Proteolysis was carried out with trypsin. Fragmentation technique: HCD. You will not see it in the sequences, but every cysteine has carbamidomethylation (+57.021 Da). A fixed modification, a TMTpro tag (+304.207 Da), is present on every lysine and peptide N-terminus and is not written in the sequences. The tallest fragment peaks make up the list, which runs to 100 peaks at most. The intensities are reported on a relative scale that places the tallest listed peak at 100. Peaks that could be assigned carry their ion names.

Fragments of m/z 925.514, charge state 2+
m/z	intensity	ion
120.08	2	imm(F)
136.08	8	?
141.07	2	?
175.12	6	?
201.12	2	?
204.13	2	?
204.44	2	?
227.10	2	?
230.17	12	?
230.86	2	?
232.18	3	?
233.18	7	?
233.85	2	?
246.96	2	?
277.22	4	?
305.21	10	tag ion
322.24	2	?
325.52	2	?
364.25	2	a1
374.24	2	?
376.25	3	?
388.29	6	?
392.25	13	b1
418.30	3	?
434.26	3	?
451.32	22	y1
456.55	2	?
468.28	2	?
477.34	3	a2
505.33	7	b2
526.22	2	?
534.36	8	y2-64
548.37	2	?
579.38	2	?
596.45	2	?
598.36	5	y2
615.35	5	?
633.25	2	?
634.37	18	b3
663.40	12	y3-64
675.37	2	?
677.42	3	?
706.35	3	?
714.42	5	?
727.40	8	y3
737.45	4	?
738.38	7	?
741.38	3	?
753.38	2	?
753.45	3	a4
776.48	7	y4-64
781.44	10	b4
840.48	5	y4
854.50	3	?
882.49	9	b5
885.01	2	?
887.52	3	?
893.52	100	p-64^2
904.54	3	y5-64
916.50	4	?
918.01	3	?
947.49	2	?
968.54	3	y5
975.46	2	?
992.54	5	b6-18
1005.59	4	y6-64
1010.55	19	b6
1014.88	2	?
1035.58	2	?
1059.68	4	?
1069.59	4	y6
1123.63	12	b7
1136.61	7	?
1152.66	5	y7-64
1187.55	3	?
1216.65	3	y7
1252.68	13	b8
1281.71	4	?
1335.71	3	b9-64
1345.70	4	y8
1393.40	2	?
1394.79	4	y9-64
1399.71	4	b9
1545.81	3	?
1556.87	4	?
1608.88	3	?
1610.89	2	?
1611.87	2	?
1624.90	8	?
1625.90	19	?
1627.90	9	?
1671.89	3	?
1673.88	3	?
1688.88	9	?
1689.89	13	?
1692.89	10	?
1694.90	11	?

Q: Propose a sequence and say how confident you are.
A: SIEFTQIEM(ox)K
Confidence in the match: 99%